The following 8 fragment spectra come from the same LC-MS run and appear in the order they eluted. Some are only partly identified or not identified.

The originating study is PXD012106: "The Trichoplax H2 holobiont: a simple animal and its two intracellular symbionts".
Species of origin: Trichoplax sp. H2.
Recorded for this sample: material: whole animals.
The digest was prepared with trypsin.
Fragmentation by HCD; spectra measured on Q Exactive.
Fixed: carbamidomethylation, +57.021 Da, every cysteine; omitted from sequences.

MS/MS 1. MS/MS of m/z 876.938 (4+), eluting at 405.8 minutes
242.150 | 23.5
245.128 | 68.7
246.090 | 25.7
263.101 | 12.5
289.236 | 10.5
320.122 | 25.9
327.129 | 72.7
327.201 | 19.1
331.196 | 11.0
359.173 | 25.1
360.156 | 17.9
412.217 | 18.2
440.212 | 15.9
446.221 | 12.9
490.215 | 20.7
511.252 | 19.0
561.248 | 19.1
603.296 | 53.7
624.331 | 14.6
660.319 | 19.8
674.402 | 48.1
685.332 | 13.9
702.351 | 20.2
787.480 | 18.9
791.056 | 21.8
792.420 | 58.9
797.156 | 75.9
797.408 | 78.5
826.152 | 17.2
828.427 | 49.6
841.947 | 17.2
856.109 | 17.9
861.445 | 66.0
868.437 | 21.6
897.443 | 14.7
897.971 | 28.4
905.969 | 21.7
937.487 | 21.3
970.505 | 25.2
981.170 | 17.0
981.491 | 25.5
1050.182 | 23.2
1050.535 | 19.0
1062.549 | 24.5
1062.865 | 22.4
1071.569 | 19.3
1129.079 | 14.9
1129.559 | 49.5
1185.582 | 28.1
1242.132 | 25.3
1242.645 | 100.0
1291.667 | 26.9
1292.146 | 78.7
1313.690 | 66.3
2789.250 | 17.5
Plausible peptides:
* GFDPFMNIVLDDTVEQVSSKENNHLGMVVIR at M+1 0.90
From protein: Small nuclear ribonucleoprotein G (TRIADDRAFT_38015, B3S395)
Precursor neutral mass: 3503.723 Da (M+1 peak)
Explained peaks:
242.150 | 23.5 unknown
245.128 | 68.7 unknown
246.090 | 25.7 unknown
263.101 | 12.5 unknown
289.236 | 10.5 unknown
320.122 | 25.9 b3
327.129 | 72.7 unknown
327.201 | 19.1 internal NIV
331.196 | 11.0 unknown
359.173 | 25.1 internal MNI
360.156 | 17.9 internal FDP
412.217 | 18.2 unknown
440.212 | 15.9 unknown
446.221 | 12.9 unknown
490.215 | 20.7 internal PFMN
511.252 | 19.0 unknown
561.248 | 19.1 unknown
603.296 | 53.7 internal PFMNI
624.331 | 14.6 unknown
660.319 | 19.8 unknown
674.402 | 48.1 y6
685.332 | 13.9 unknown
702.351 | 20.2 unknown
787.480 | 18.9 y7
791.056 | 21.8 unknown
792.420 | 58.9 y14^2+
797.156 | 75.9 unknown
797.408 | 78.5 unknown
826.152 | 17.2 unknown
828.427 | 49.6 y22^3+
841.947 | 17.2 y15^2+
856.109 | 17.9 unknown
861.445 | 66.0 y23^3+
868.437 | 21.6 unknown
897.443 | 14.7 unknown
897.971 | 28.4 unknown
905.969 | 21.7 y16^2+
937.487 | 21.3 unknown
970.505 | 25.2 y17^2+
981.170 | 17.0 unknown
981.491 | 25.5 unknown
1050.182 | 23.2 unknown
1050.535 | 19.0 unknown
1062.549 | 24.5 unknown
1062.865 | 22.4 unknown
1071.569 | 19.3 unknown
1129.079 | 14.9 unknown
1129.559 | 49.5 unknown
1185.582 | 28.1 y21^2+
1242.132 | 25.3 y22^2+
1242.645 | 100.0 unknown
1291.667 | 26.9 y23^2+
1292.146 | 78.7 unknown
1313.690 | 66.3 unknown
2789.250 | 17.5 unknown

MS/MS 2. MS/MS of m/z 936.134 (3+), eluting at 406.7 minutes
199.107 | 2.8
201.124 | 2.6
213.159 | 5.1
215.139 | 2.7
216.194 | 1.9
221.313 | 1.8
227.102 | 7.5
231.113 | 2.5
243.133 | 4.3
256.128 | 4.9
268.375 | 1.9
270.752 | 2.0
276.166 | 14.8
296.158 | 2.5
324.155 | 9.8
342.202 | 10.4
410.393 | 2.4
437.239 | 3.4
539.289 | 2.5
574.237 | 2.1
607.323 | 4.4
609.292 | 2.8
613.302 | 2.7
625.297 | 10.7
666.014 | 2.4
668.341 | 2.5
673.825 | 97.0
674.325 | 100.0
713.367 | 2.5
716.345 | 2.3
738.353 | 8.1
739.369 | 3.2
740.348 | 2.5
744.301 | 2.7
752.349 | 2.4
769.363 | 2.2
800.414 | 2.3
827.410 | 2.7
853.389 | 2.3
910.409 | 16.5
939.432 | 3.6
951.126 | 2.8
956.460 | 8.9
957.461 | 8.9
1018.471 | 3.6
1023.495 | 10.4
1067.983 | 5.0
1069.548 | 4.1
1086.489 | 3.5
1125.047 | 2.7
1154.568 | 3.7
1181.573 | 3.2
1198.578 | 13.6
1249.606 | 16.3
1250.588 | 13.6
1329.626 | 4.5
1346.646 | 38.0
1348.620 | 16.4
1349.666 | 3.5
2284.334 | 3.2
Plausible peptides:
* VLEIEENELEFLPPEIGDMSMLTR at M+2 0.99
From protein: Disease resistance R13L4/SHOC-2-like LRR domain-containing protein (TRIADDRAFT_51723, B3RKQ5)
Precursor neutral mass: 2805.380 Da (M+2 peak)
Explained peaks:
199.107 | 2.8 internal PE-CO
201.124 | 2.6 unknown
213.159 | 5.1 b2
215.139 | 2.7 internal LT
216.194 | 1.9 unknown
221.313 | 1.8 unknown
227.102 | 7.5 internal PE
231.113 | 2.5 unknown
243.133 | 4.3 internal LE
256.128 | 4.9 unknown
268.375 | 1.9 unknown
270.752 | 2.0 unknown
276.166 | 14.8 y2
296.158 | 2.5 unknown
324.155 | 9.8 internal PPE
342.202 | 10.4 b3
410.393 | 2.4 unknown
437.239 | 3.4 internal LPPE
539.289 | 2.5 unknown
574.237 | 2.1 unknown
607.323 | 4.4 y5
609.292 | 2.8 unknown
613.302 | 2.7 unknown
625.297 | 10.7 y11^2+
666.014 | 2.4 unknown
668.341 | 2.5 unknown
673.825 | 97.0 y12^2+
674.325 | 100.0 y12^2+ M+1
713.367 | 2.5 b6
716.345 | 2.3 unknown
738.353 | 8.1 y6
739.369 | 3.2 unknown
740.348 | 2.5 unknown
744.301 | 2.7 unknown
752.349 | 2.4 unknown
769.363 | 2.2 unknown
800.414 | 2.3 unknown
827.410 | 2.7 b7
853.389 | 2.3 y7
910.409 | 16.5 y8
939.432 | 3.6 b8-NH3
951.126 | 2.8 unknown
956.460 | 8.9 b8
957.461 | 8.9 b8 M+1
1018.471 | 3.6 unknown
1023.495 | 10.4 y9
1067.983 | 5.0 unknown
1069.548 | 4.1 b9
1086.489 | 3.5 unknown
1125.047 | 2.7 unknown
1154.568 | 3.7 unknown
1181.573 | 3.2 unknown
1198.578 | 13.6 b10
1249.606 | 16.3 y11
1250.588 | 13.6 unknown
1329.626 | 4.5 y12-NH3
1346.646 | 38.0 y12
1348.620 | 16.4 unknown
1349.666 | 3.5 unknown
2284.334 | 3.2 unknown

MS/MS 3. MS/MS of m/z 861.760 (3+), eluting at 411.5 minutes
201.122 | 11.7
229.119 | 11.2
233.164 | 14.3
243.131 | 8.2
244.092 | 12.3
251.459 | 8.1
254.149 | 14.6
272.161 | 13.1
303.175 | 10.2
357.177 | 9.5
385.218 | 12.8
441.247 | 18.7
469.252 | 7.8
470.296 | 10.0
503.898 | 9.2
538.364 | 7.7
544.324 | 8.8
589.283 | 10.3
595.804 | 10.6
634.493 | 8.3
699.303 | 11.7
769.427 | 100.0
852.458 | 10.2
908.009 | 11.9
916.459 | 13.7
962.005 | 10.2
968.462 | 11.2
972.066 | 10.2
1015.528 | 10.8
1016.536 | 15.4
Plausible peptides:
* EPFIDDFSILDQFVM[Oxidation]PQLQQR at M+1 0.90
From protein: Uncharacterized protein (TRIADDRAFT_55172, B3RU65)
Precursor neutral mass: 2582.258 Da (M+1 peak)
Explained peaks:
201.122 | 11.7 internal SI
229.119 | 11.2 internal ID
233.164 | 14.3 unknown
243.131 | 8.2 unknown
244.092 | 12.3 internal DQ
251.459 | 8.1 unknown
254.149 | 14.6 unknown
272.161 | 13.1 unknown
303.175 | 10.2 y2
357.177 | 9.5 internal LDQ
385.218 | 12.8 y6^2+
441.247 | 18.7 unknown
469.252 | 7.8 unknown
470.296 | 10.0 unknown
503.898 | 9.2 unknown
538.364 | 7.7 unknown
544.324 | 8.8 y4
589.283 | 10.3 unknown
595.804 | 10.6 unknown
634.493 | 8.3 unknown
699.303 | 11.7 b6-H2O
769.427 | 100.0 y6
852.458 | 10.2 y7-CH4SO
908.009 | 11.9 unknown
916.459 | 13.7 y7
962.005 | 10.2 unknown
968.462 | 11.2 unknown
972.066 | 10.2 unknown
1015.528 | 10.8 y8
1016.536 | 15.4 y8 M+1

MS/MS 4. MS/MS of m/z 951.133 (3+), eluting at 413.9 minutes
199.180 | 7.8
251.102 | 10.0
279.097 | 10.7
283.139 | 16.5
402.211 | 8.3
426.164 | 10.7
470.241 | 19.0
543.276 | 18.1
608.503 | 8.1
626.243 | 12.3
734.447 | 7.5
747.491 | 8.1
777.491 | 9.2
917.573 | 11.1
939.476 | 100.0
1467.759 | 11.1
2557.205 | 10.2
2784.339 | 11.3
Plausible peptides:
* N[Deamidated]YFAEVEQIAFAPANFVPGIEPSPDK 0.60
Precursor neutral mass: 2850.377 Da
Explained peaks:
199.180 | 7.8 unknown
251.102 | 10.0 a2
279.097 | 10.7 b2
283.139 | 16.5 internal PAN
402.211 | 8.3 unknown
426.164 | 10.7 b3
470.241 | 19.0 y9^2+
543.276 | 18.1 y5
608.503 | 8.1 unknown
626.243 | 12.3 b5
734.447 | 7.5 unknown
747.491 | 8.1 unknown
777.491 | 9.2 unknown
917.573 | 11.1 unknown
939.476 | 100.0 y9
1467.759 | 11.1 unknown
2557.205 | 10.2 unknown
2784.339 | 11.3 unknown

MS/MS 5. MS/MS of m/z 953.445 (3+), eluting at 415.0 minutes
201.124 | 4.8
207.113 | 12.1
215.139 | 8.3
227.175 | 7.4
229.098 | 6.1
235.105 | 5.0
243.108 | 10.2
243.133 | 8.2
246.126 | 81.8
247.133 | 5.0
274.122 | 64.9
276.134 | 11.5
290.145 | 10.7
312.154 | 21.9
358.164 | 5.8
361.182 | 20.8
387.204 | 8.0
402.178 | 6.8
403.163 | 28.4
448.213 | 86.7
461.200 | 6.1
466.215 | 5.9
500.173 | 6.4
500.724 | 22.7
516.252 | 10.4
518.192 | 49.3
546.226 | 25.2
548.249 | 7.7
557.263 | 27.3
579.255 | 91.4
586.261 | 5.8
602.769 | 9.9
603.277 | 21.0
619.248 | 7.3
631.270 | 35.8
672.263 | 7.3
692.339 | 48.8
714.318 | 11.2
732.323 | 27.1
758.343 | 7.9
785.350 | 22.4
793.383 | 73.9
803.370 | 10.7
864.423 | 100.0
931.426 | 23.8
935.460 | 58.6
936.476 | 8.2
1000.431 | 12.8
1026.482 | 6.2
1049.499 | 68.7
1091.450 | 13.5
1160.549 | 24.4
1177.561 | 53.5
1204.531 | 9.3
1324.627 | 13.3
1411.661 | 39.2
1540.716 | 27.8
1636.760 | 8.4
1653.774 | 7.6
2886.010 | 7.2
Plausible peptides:
* CLEDLTAQCILESFQNAATIMSADR at M+1 0.99
From protein: Uncharacterized protein (TRIADDRAFT_24576, B3RTK8)
Precursor neutral mass: 2857.313 Da (M+1 peak)
Explained peaks:
201.124 | 4.8 unknown
207.113 | 12.1 internal SF-CO
215.139 | 8.3 internal LT
227.175 | 7.4 internal IL
229.098 | 6.1 unknown
235.105 | 5.0 internal SF
243.108 | 10.2 internal QN
243.133 | 8.2 internal LE
246.126 | 81.8 a2
247.133 | 5.0 unknown
274.122 | 64.9 b2
276.134 | 11.5 internal FQ
290.145 | 10.7 y2
312.154 | 21.9 unknown
358.164 | 5.8 unknown
361.182 | 20.8 y3
387.204 | 8.0 internal CIL
402.178 | 6.8 internal QCI
403.163 | 28.4 b3
448.213 | 86.7 y4
461.200 | 6.1 unknown
466.215 | 5.9 unknown
500.173 | 6.4 unknown
500.724 | 22.7 unknown
516.252 | 10.4 y10-H2O^2+
518.192 | 49.3 b4
546.226 | 25.2 unknown
548.249 | 7.7 unknown
557.263 | 27.3 unknown
579.255 | 91.4 y5
586.261 | 5.8 unknown
602.769 | 9.9 unknown
603.277 | 21.0 a5
619.248 | 7.3 unknown
631.270 | 35.8 b5
672.263 | 7.3 unknown
692.339 | 48.8 y6
714.318 | 11.2 b6-H2O
732.323 | 27.1 b6
758.343 | 7.9 unknown
785.350 | 22.4 b7-H2O
793.383 | 73.9 y7
803.370 | 10.7 unknown
864.423 | 100.0 y8
931.426 | 23.8 b8
935.460 | 58.6 y9
936.476 | 8.2 unknown
1000.431 | 12.8 unknown
1026.482 | 6.2 unknown
1049.499 | 68.7 y10
1091.450 | 13.5 b9
1160.549 | 24.4 unknown
1177.561 | 53.5 y11
1204.531 | 9.3 b10
1324.627 | 13.3 y12
1411.661 | 39.2 y13
1540.716 | 27.8 y14
1636.760 | 8.4 y15-NH3
1653.774 | 7.6 y15
2886.010 | 7.2 unknown

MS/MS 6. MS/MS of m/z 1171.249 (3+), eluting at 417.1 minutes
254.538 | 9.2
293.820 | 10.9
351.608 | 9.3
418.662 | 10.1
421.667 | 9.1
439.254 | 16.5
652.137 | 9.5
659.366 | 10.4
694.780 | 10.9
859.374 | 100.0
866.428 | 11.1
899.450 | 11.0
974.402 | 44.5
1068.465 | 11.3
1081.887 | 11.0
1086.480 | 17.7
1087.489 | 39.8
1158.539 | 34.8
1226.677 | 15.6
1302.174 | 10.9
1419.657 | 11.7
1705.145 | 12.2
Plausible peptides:
* GVQPLLDGVLAYLPNPSEVENFALDPEDNEQK at M+1 0.60
Precursor neutral mass: 3510.725 Da (M+1 peak)
Explained peaks:
254.538 | 9.2 unknown
293.820 | 10.9 unknown
351.608 | 9.3 unknown
418.662 | 10.1 unknown
421.667 | 9.1 unknown
439.254 | 16.5 internal PLLD
652.137 | 9.5 unknown
659.366 | 10.4 unknown
694.780 | 10.9 unknown
859.374 | 100.0 y7
866.428 | 11.1 unknown
899.450 | 11.0 unknown
974.402 | 44.5 y8
1068.465 | 11.3 unknown
1081.887 | 11.0 unknown
1086.480 | 17.7 y19^2+
1087.489 | 39.8 y9
1158.539 | 34.8 y10
1226.677 | 15.6 b12
1302.174 | 10.9 unknown
1419.657 | 11.7 y12
1705.145 | 12.2 unknown

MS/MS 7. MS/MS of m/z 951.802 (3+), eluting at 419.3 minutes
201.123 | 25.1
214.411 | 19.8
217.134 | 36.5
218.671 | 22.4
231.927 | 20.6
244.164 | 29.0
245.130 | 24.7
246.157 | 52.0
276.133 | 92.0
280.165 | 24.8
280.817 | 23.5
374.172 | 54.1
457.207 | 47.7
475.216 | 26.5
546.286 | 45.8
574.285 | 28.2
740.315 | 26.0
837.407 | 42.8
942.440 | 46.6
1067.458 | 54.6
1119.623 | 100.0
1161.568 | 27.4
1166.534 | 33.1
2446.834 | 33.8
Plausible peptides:
* FQPTVVMSSYLLAFTVDDFESVEAR at M+2 0.55
Precursor neutral mass: 2852.384 Da (M+2 peak)
Explained peaks:
201.123 | 25.1 unknown
214.411 | 19.8 unknown
217.134 | 36.5 unknown
218.671 | 22.4 unknown
231.927 | 20.6 unknown
244.164 | 29.0 unknown
245.130 | 24.7 unknown
246.157 | 52.0 y2
276.133 | 92.0 b2
280.165 | 24.8 unknown
280.817 | 23.5 unknown
374.172 | 54.1 unknown
457.207 | 47.7 b4-NH3
475.216 | 26.5 unknown
546.286 | 45.8 unknown
574.285 | 28.2 unknown
740.315 | 26.0 unknown
837.407 | 42.8 y7
942.440 | 46.6 unknown
1067.458 | 54.6 y9
1119.623 | 100.0 unknown
1161.568 | 27.4 unknown
1166.534 | 33.1 y10
2446.834 | 33.8 unknown

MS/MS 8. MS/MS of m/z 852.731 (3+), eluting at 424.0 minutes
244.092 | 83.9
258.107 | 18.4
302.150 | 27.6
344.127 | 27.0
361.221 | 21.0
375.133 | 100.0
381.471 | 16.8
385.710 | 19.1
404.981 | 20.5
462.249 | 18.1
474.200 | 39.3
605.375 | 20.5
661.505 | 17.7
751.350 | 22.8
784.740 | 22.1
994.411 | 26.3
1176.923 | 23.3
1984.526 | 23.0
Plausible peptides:
* NEMVPMDLIQELFDQGWM[Oxidation]SVR at M+2 0.80
Precursor neutral mass: 2555.171 Da (M+2 peak)
Explained peaks:
244.092 | 83.9 b2
258.107 | 18.4 internal QE
302.150 | 27.6 unknown
344.127 | 27.0 internal PMD
361.221 | 21.0 y3
375.133 | 100.0 b3
381.471 | 16.8 unknown
385.710 | 19.1 unknown
404.981 | 20.5 unknown
462.249 | 18.1 unknown
474.200 | 39.3 b4
605.375 | 20.5 unknown
661.505 | 17.7 unknown
751.350 | 22.8 y6
784.740 | 22.1 unknown
994.411 | 26.3 unknown
1176.923 | 23.3 unknown
1984.526 | 23.0 unknown